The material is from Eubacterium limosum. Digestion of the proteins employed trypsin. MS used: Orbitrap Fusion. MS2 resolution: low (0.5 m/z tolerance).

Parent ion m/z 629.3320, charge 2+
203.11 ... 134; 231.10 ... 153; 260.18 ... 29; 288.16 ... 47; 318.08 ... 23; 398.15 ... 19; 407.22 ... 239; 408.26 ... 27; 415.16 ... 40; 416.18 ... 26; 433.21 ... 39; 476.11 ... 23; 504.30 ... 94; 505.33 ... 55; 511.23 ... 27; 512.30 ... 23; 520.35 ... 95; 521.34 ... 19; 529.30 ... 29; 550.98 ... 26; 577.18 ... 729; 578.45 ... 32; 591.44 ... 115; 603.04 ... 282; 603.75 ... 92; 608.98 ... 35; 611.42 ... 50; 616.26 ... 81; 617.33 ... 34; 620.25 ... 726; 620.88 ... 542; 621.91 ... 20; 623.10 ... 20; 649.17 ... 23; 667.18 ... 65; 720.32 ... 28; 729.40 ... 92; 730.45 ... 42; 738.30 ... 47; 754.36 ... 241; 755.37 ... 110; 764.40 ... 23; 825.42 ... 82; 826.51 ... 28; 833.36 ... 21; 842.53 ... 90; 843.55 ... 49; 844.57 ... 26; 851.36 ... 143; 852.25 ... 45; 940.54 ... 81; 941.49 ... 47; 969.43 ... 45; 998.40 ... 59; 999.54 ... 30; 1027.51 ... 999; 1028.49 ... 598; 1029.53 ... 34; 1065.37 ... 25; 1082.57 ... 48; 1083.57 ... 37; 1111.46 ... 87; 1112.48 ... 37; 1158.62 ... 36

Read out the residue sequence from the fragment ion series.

The precursor sits at m/z 629.3320 with charge 2+, so the neutral mass is 1256.649 Da.

y ladder (C-terminus first), start = water + proton (19.018):
y2 260.18: +241.16 = a mass that would fit K/Q + L/I
y3 407.22: +147.04 = F
y4 520.35: +113.13 = L/I
y5 591.44: +71.09 = A
y6 754.36: +162.92 = Y
y7 825.42: +71.06 = A
y8 940.54: +115.12 = D
y9 1027.51: +86.97 = S
y10 1158.62: +131.11 = M
The last y ion falls 99.04 short of MH+, which corresponds to V

b ladder, read from the N-terminal end, beginning with a proton (1.007):
b2 231.10: +230.09 = a mass that would fit D + D, or E + T, or M + V
b3 318.08: +86.98 = S
b4 433.21: +115.13 = D
b5 504.30: +71.09 = A
b6 667.18: +162.88 = Y
b7 738.30: +71.12 = A
b8 851.36: +113.06 = L/I
b9 998.40: +147.04 = F
b10 1111.46: +113.06 = L/I
Last b ion to MH+ minus water: 128.19 = K/Q

The matched peptide is VMSDAYALFIK, calculated mass 1256.647 Da. Telling L from I or K from Q takes more than these masses.

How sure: 99%
Interpreted peaks:
- 260.18: y2+ +IK
- 407.22: y3+ +F
- 520.35: y4+ +L
- 591.44: y5+ +A
- 754.36: y6+ +Y
- 825.42: y7+ +A
- 940.54: y8+ +D
- 1027.51: y9+ +S
- 1158.62: y10+ +M
- 231.10: b2+ +VM
- 318.08: b3+ +S
- 433.21: b4+ +D
- 504.30: b5+ +A
- 667.18: b6+ +Y
- 738.30: b7+ +A
- 851.36: b8+ +L
- 998.40: b9+ +F
- 1111.46: b10+ +I
- 415.16: b4-H2O+
- 649.17: b6-H2O+
- 720.32: b7-H2O+
- 833.36: b8-H2O+
- 203.11: a2+
- 620.25: p-H2O++
- 408.26: y3+ M+1
- 521.34: y4+ M+1
- 755.37: y6+ M+1
- 826.51: y7+ M+1
- 852.25: b8+ M+1
- 941.49: y8+ M+1
- 999.54: b9+ M+1
- 1028.49: y9+ M+1
- 1112.48: b10+ M+1